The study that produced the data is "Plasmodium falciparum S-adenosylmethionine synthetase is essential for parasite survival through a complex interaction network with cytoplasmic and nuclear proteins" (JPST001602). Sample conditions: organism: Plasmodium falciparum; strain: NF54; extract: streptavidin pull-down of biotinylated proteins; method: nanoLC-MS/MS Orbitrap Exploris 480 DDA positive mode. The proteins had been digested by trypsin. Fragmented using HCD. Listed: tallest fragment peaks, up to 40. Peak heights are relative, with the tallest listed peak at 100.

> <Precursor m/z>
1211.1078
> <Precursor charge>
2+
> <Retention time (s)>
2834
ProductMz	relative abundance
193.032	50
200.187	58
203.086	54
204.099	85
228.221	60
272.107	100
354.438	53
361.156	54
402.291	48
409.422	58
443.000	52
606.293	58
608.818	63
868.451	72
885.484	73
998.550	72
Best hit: IQNSVETLLNESILTC[Carbamidomethyl]IGTMAN (confidence 45%); alternatively something unlisted (confidence 55%)
Observed mass: 2420.201 Da
Peak labels: 204.099: y2 +AN; 606.293: y6; 885.484: b8; 998.550: b9 +L; 868.451: b8-NH3; 361.156: GTMA internal